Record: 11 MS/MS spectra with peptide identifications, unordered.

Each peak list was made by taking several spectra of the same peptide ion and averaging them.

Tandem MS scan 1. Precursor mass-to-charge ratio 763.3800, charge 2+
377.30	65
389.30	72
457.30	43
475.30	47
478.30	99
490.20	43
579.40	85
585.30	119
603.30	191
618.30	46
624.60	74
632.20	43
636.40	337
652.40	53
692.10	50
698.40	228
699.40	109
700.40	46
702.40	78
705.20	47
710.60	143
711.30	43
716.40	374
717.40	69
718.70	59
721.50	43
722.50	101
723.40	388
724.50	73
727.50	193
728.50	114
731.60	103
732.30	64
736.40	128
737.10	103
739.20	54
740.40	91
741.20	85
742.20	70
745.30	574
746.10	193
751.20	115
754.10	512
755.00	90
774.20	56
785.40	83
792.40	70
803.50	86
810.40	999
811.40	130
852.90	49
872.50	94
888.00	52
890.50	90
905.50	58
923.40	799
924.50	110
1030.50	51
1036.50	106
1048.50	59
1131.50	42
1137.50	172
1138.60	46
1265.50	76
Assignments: {"377.30": "y3 +SDR", "478.30": "y4 +T", "579.40": "y5 +T", "636.40": "y6 +G", "723.40": "y7 +S", "810.40": "y8 +S", "923.40": "y9 +I", "1036.50": "y10 +L", "1137.50": "y11 +T", "389.30": "b3 +M(ox)LQ", "490.20": "b4 +T", "603.30": "b5 +L", "716.40": "b6 +I", "803.50": "b7 +S", "890.50": "b8 +S", "1048.50": "b10 +GT", "618.30": "y6-H2O", "792.40": "y8-H2O", "905.50": "y9-H2O", "585.30": "b5-H2O", "698.40": "b6-H2O", "785.40": "b7-H2O", "872.50": "b8-H2O", "1030.50": "b10-H2O", "1131.50": "b11-H2O", "754.10": "prec-H2O 2+", "717.40": "b6 isotope", "724.50": "y7 isotope", "811.40": "y8 isotope", "924.50": "y9 isotope", "1138.60": "y11 isotope"}
Plausible peptides:
#1 M(ox)LQTLISSGTTSDR, probability 99%
Calculated monoisotopic mass: 1524.7454 Da
Intensity explained: 64%
Bond coverage: 9 of 13
Protein's organism: Schizosaccharomyces pombe
Order not fixed by the main ion series: M1-Q3, S12-R14

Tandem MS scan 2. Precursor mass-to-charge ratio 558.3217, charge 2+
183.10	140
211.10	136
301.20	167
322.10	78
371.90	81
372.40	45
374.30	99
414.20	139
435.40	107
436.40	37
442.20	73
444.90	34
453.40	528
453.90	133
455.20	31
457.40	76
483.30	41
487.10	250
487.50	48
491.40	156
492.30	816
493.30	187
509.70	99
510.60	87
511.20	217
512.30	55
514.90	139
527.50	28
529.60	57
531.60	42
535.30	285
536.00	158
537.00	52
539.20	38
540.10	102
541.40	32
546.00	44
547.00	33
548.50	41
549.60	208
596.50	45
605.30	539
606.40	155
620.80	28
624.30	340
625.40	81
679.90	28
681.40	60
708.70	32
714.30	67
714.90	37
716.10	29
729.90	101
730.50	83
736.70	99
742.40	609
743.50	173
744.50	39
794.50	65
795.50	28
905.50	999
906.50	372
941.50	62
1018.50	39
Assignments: {"322.10": "y2 +FR", "435.40": "y3 +I", "492.30": "y4 +G", "605.30": "y5 +I", "742.40": "y6 +H", "371.90": "y6 2+", "905.50": "y7 +Y", "453.40": "y7 2+", "1018.50": "y8 +I", "509.70": "y8 2+", "211.10": "b2 +PI", "374.30": "b3 +Y", "511.20": "b4 +H", "624.30": "b5 +I", "681.40": "b6 +G", "794.50": "b7 +I", "941.50": "b8 +F", "183.10": "a2", "483.30": "a4", "549.60": "prec-H2O 2+", "436.40": "y3 isotope", "493.30": "y4 isotope", "512.30": "b4 isotope", "606.40": "y5 isotope", "625.40": "b5 isotope", "743.50": "y6 isotope", "795.50": "b7 isotope", "906.50": "y7 isotope"}
Plausible peptides:
#1 PIYHIGIFR, probability 99%
Calculated monoisotopic mass: 1114.6287 Da
Intensity explained: 69%
Bond coverage: 8 of 8
Protein's organism: Schizosaccharomyces pombe
Order not fixed by the main ion series: none

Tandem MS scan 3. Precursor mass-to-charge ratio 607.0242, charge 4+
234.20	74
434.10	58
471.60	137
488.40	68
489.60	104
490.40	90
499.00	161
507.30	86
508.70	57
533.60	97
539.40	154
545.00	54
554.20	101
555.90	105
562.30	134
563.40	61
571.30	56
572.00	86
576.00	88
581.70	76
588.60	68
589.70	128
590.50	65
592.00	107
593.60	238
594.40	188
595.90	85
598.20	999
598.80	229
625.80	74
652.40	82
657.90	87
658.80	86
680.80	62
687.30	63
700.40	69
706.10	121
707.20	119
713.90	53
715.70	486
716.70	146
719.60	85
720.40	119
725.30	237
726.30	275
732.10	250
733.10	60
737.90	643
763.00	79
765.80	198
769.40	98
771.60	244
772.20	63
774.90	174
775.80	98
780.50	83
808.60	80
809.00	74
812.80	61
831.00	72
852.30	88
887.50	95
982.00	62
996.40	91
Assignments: {"234.20": "y2 +SK", "652.40": "y6", "715.70": "y13 2+", "808.60": "y15 2+ +GE", "539.40": "y15 3+", "852.30": "y16 2+ +S", "737.90": "y20 3+", "996.40": "b9", "499.00": "b9 2+", "555.90": "b10 2+ +N", "725.30": "b13 2+ +SDH", "554.20": "b15 3+ +PL", "887.50": "b16 2+ +N"}
Plausible peptides:
#1 LTLHEESGENSDHPLNTSDDSK, probability 99%
Calculated monoisotopic mass: 2424.0677 Da
Intensity explained: 27%
Bond coverage: 9 of 21
Protein's organism: Schizosaccharomyces pombe
Order not fixed by the main ion series: L1-T2, L3-E6, G8-E9, S11-H13, P14-L15, T17-D20, S21-K22

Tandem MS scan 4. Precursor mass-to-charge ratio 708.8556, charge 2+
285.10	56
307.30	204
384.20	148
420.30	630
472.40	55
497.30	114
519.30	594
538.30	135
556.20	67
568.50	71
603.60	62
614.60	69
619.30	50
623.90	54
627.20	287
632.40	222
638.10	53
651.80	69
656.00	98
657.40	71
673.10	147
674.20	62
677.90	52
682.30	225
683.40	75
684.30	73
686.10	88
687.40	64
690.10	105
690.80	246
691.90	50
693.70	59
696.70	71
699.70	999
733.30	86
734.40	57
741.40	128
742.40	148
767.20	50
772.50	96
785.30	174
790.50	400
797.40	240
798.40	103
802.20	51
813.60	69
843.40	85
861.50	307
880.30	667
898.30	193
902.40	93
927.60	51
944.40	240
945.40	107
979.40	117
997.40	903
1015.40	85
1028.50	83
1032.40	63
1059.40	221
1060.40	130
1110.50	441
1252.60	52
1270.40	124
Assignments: {"307.30": "y2 +C(cam)K", "420.30": "y3 +I", "519.30": "y4 +V", "632.40": "y5 +L", "733.30": "y6 +T", "790.50": "y7 +G", "861.50": "y8 +A", "556.20": "b5", "627.20": "b6 +A", "785.30": "b8 +GT", "898.30": "b9 +L", "997.40": "b10 +V", "1110.50": "b11 +I", "1270.40": "b12 +C(cam)", "772.50": "y7-H2O", "843.40": "y8-H2O", "538.30": "b5-H2O", "767.20": "b8-H2O", "880.30": "b9-H2O", "979.40": "b10-H2O", "1252.60": "b12-H2O", "699.70": "prec-H2O 2+"}
Plausible peptides:
#1 Q(pyro)VESEAGTLVIC(cam)K, probability 99%
Calculated monoisotopic mass: 1415.6966 Da
Intensity explained: 62%
Bond coverage: 8 of 12
Protein's organism: Schizosaccharomyces pombe
Order not fixed by the main ion series: Q1-E5

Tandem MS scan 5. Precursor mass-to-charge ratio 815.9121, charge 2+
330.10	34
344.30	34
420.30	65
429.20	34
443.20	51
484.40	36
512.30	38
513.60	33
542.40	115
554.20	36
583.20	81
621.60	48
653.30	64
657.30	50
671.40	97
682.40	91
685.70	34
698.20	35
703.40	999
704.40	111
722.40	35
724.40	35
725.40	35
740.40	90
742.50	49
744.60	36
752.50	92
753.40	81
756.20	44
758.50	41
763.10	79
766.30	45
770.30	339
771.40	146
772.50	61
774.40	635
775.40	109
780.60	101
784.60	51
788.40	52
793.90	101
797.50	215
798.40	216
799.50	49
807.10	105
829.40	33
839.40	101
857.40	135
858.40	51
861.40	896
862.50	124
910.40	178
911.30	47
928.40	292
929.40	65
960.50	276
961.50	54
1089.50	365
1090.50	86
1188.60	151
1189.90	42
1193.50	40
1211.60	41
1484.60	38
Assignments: {"420.30": "y4", "703.40": "y7 +PSV", "774.40": "y8 +A", "861.40": "y9 +S", "960.50": "y10 +V", "1089.50": "y11 +E", "1188.60": "y12 +V", "443.20": "b4", "542.40": "b5 +V", "671.40": "b6 +E", "770.30": "b7 +V", "857.40": "b8 +S", "928.40": "b9 +A", "1211.60": "b12 +PSV", "1484.60": "b15 +SGE", "653.30": "b6-H2O", "752.50": "b7-H2O", "839.40": "b8-H2O", "910.40": "b9-H2O", "1193.50": "b12-H2O", "742.50": "a7", "829.40": "a8", "807.10": "prec-H2O 2+", "704.40": "y7 isotope", "771.40": "b7 isotope", "775.40": "y8 isotope", "858.40": "b8 isotope", "862.50": "y9 isotope", "911.30": "b9-H2O isotope", "929.40": "b9 isotope", "961.50": "y10 isotope", "1090.50": "y11 isotope"}
Plausible peptides:
#1 LDDVVEVSAPSVSGEK, probability 99%
Calculated monoisotopic mass: 1629.8097 Da
Intensity explained: 75%
Bond coverage: 8 of 15
Protein's organism: Schizosaccharomyces pombe
Order not fixed by the main ion series: L1-V4, P10-V12, S13-E15

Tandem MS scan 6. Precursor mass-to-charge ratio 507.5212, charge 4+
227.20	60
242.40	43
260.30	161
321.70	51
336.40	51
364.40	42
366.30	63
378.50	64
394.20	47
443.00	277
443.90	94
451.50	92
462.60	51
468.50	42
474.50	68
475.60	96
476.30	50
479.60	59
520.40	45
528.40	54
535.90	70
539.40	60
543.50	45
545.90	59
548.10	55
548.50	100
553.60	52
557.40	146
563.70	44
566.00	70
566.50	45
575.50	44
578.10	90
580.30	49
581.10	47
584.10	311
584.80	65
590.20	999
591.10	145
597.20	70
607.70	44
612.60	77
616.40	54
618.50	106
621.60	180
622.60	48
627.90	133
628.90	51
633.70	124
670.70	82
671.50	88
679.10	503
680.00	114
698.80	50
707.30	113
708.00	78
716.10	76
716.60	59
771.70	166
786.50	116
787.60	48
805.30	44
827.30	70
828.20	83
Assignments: {"260.30": "y2 +LK", "671.50": "y6", "786.50": "y7 +D", "443.00": "b7 2+", "557.40": "b9 2+ +QT", "621.60": "b10 2+ +Q", "679.10": "b11 2+ +D", "707.30": "b12 2+ +G", "771.70": "b13 2+ +K", "590.20": "b15 3+ +PE", "548.50": "b9-H2O 2+", "627.90": "b16 3+ or y11-H2O 2+", "787.60": "y7 isotope"}
Plausible peptides:
#1 RRSNQLEQTQDGKPELK, probability 99%
Calculated monoisotopic mass: 2026.0556 Da
Intensity explained: 46%
Bond coverage: 7 of 16
Protein's organism: Schizosaccharomyces pombe
Order not fixed by the main ion series: R1-E7, Q8-T9, P14-E15, L16-K17

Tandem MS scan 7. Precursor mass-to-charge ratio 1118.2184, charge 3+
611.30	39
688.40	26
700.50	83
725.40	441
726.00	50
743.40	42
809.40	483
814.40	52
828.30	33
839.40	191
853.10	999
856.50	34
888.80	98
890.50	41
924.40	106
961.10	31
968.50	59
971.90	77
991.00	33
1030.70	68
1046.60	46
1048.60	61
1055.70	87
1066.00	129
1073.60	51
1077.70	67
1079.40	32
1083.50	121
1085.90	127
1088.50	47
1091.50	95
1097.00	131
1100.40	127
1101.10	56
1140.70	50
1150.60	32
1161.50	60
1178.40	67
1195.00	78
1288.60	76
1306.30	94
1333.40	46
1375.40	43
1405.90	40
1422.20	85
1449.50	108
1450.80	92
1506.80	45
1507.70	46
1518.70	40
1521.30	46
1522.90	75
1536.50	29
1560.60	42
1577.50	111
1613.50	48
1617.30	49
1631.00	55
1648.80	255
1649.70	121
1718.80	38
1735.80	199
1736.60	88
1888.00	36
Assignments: {"839.40": "y7", "968.50": "y8 +E", "1055.70": "y9 +S", "1449.50": "y13", "725.40": "y13 2+", "809.40": "y15 2+ +PA", "853.10": "y16 2+ +S", "888.80": "y17 2+ +A", "924.40": "y18 2+ +A", "1195.00": "y23 2+", "1333.40": "y25 2+ +FE", "688.40": "b6", "1178.40": "b10", "1506.80": "b13 +NTL", "1648.80": "b15 +AA", "1735.80": "b16 +S", "1306.30": "b25 2+", "1161.50": "b10-NH3", "1718.80": "b16-NH3", "1140.70": "b22-H2O 2+", "1422.20": "b27-H2O 2+", "1507.70": "b13 isotope", "1649.70": "b15 isotope"}
Plausible peptides:
#1 QYPAEVFELTNTLAASPAPPSLSEPSYVM(ox)AR, probability 90%
Calculated monoisotopic mass: 3351.6333 Da
Intensity explained: 60%
Bond coverage: 12 of 30
Protein's organism: Schizosaccharomyces pombe
Order not fixed by the main ion series: Q1-V6, F7-E8, L9-T10, N11-L13, P17-A18, P19-L22, S26-R31

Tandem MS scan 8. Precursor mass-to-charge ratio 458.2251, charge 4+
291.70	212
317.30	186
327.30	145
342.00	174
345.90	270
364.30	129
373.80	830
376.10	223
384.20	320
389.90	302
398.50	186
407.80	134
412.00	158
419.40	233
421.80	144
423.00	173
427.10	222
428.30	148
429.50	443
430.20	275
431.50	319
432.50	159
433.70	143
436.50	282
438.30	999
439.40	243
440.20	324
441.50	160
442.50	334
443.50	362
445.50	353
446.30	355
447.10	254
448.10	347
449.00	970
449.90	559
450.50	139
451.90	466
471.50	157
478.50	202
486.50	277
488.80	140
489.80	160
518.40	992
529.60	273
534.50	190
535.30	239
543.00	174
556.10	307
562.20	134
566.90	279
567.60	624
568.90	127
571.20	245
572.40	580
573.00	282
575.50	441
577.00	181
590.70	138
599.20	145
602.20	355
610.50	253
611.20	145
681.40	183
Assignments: {"438.30": "y7 2+", "518.40": "y8 2+ +C(cam)", "575.50": "y9 2+ +N", "364.30": "b3 +LIH", "681.40": "b6 +VFA", "398.50": "b7 2+ +N", "478.50": "b8 2+ +C(cam)", "543.00": "b9 2+ +E"}
Plausible peptides:
#1 LIHVFANC(cam)ELM(ox)SSHR, probability 99%
Calculated monoisotopic mass: 1828.8713 Da
Intensity explained: 17%
Bond coverage: 5 of 14
Protein's organism: Schizosaccharomyces pombe
Order not fixed by the main ion series: L1-H3, V4-A6, L10-R15

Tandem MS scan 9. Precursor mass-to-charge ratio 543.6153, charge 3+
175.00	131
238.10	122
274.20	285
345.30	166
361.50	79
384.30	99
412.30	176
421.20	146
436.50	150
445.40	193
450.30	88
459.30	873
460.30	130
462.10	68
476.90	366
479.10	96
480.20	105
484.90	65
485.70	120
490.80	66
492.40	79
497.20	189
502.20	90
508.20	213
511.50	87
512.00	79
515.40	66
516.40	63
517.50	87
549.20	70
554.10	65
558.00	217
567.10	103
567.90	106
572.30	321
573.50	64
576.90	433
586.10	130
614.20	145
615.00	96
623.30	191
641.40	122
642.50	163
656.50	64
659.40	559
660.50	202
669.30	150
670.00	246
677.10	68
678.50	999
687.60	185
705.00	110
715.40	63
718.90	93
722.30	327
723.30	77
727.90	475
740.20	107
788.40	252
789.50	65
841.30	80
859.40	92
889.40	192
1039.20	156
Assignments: {"175.00": "y1 +R", "274.20": "y2 +V", "502.20": "y4 +DL", "841.30": "y7 +EPL", "421.20": "y7 2+", "641.40": "y12 2+", "788.40": "b8", "459.30": "b9 2+ +E", "508.20": "b10 2+ +P", "678.50": "b13 2+ +LDL", "727.90": "b14 2+ +V", "450.30": "b9-H2O 2+", "669.30": "b13-H2O 2+", "718.90": "b14-H2O 2+", "789.50": "b8 isotope"}
Plausible peptides:
#1 MESAQAVAEPLDLVR, probability 90%
Calculated monoisotopic mass: 1627.8240 Da
Intensity explained: 36%
Bond coverage: 7 of 14
Protein's organism: Schizosaccharomyces pombe
Order not fixed by the main ion series: M1-S3, A4-A8, D12-L13

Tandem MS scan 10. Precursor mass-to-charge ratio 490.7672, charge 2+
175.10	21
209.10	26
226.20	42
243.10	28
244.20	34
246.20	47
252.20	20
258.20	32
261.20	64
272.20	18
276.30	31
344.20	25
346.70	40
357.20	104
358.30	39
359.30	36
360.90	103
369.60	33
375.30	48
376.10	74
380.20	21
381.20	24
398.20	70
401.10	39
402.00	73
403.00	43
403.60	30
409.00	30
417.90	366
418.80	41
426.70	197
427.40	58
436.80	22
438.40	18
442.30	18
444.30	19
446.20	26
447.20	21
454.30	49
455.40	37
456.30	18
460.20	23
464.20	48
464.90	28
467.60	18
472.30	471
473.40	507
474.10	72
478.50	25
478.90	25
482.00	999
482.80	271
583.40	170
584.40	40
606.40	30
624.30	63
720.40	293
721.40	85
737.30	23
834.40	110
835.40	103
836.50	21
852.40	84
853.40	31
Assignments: {"261.20": "y2 +NK", "398.20": "y3 +H", "624.30": "y5 +PE", "357.20": "b3 +SLR", "454.30": "b4 +P", "583.40": "b5 +E", "720.40": "b6 +H", "360.90": "b6 2+", "834.40": "b7 +N", "417.90": "b7 2+", "244.20": "y2-NH3", "380.20": "y3-H2O", "381.20": "y3-NH3", "606.40": "y5-H2O", "482.00": "prec-H2O 2+", "584.40": "b5 isotope", "721.40": "b6 isotope"}
Plausible peptides:
#1 SLRPEHNK, probability 99%
Calculated monoisotopic mass: 979.5199 Da
Intensity explained: 47%
Bond coverage: 5 of 7
Protein's organism: Schizosaccharomyces pombe
Order not fixed by the main ion series: S1-R3

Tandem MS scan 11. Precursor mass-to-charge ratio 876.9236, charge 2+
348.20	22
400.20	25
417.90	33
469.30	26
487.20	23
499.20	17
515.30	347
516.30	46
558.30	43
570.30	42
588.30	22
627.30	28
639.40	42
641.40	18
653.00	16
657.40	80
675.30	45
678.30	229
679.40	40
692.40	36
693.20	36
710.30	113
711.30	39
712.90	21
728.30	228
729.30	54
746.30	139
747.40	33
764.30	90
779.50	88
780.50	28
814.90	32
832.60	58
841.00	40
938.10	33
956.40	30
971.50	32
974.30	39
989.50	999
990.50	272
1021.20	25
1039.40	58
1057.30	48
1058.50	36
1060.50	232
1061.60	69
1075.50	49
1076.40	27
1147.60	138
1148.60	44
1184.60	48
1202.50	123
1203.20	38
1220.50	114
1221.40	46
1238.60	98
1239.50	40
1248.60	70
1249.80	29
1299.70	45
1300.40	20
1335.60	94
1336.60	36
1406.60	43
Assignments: {"515.30": "y5", "678.30": "y6 +Y", "779.50": "y7 +T", "989.50": "y9 +PL", "1060.50": "y10 +A", "1147.60": "y11 +S", "1248.60": "y12 +T", "764.30": "b9", "1075.50": "b12 +PLT", "1238.60": "b13 +Y", "971.50": "y9-H2O", "487.20": "b6-H2O", "588.30": "b7-H2O", "675.30": "b8-H2O", "746.30": "b9-H2O", "956.40": "b11-H2O", "1220.50": "b13-H2O", "1335.60": "y13 or b14", "516.30": "y5 isotope", "679.40": "y6 isotope", "747.40": "b9-H2O isotope", "780.50": "y7 isotope", "990.50": "y9 isotope", "1061.60": "y10 isotope", "1076.40": "b12 isotope", "1148.60": "y11 isotope", "1221.40": "b13-H2O isotope", "1239.50": "b13 isotope"}
Plausible peptides:
#1 SSTAASTSAPLTYPAGDR, probability 99%
Calculated monoisotopic mass: 1751.8326 Da
Intensity explained: 68%
Bond coverage: 7 of 17
Protein's organism: Schizosaccharomyces pombe
Order not fixed by the main ion series: S1-S6, P10-L11, P14-R18

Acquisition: This one is from Schizosaccharomyces pombe. Which fragmentation method? CID. Low-resolution MS/MS; allow 0.5 m/z on fragment masses.